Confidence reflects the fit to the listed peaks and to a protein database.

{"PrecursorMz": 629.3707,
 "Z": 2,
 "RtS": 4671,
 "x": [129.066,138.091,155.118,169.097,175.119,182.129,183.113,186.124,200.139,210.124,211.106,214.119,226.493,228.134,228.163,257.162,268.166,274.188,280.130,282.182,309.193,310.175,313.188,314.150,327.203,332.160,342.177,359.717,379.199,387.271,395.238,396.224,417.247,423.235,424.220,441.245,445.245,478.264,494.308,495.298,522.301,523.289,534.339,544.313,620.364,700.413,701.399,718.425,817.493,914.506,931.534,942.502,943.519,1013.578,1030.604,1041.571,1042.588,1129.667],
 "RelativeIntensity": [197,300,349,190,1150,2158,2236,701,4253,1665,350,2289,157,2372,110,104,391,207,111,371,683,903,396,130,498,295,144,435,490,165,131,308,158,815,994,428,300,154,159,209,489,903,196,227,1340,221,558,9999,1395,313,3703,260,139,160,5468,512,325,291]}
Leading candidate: QVVNVPSFIVR
Assignment confidence: very high
Modified residues: none; Formula: C58H96N16O15; Precursor mass error: +2.2 ppm; Cleavages seen: 9 of 10; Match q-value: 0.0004
Peak identities: y1+ = 175.12, y2+ = 274.19, y3+ = 387.27, y4+ = 534.34, y6+ = 718.43, y6++ = 359.72, y7+ = 817.49, y8+ = 931.53, y9+ = 1030.60, y10+ = 1129.67, b2+ = 228.13, b3+ = 327.20, b4+ = 441.25, y2-NH3+ = 257.16, y6-H2O+ = 700.41, y6-NH3+ = 701.40, y8-NH3+ = 914.51, y9-NH3+ = 1013.58, b2-H2O+ = 210.12, b2-NH3+ = 211.11, b3-H2O+ = 309.19, b3-NH3+ = 310.18, b4-H2O+ = 423.24, b4-NH3+ = 424.22, b5-H2O+ = 522.30, b5-NH3+ = 523.29, a2+ = 200.14, p-H2O++ = 620.36, VN-CO internal = 186.12, VN internal = 214.12, VVN internal = 313.19, PSF-H2O internal = 314.15, PSF internal = 332.16, PSFI internal = 445.25, PSFIV internal = 544.31

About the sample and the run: Sample: Sporothrix sp. Digest: trypsin. Instrument used: Orbitrap Exploris 480. Fragmentation used: HCD.